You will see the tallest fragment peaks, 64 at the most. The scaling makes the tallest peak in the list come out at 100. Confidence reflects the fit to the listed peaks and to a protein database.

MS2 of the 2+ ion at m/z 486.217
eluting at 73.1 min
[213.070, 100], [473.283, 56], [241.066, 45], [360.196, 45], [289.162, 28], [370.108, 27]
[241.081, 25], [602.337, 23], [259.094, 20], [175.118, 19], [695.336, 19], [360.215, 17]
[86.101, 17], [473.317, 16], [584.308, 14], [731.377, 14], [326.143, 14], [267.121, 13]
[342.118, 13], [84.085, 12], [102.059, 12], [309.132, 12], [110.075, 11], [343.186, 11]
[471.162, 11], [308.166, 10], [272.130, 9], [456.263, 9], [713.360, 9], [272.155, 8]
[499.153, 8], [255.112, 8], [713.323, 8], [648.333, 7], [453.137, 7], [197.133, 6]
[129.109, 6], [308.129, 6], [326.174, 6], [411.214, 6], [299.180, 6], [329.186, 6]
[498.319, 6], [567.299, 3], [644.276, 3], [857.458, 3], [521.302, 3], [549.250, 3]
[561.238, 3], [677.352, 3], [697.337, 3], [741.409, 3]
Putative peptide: C(+39.99)PEELANR
Confidence: medium
Precursor neutral mass: 970.419 Da
Assigned peaks:
175.118,y1
213.070,a2
241.066,b2
241.081,internal EE-H2O
259.094,internal EE
272.130,y2-NH3
289.162,y2
342.118,a3
360.196,y3
370.108,b3
456.263,y4-NH3
473.283,y4
499.153,b4
584.308,y5-H2O
602.337,y5
713.360,y6-H2O
731.377,y6

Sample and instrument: Sample details: organism: Helicobacter pylori. Enzymatic digestion was performed using trypsin.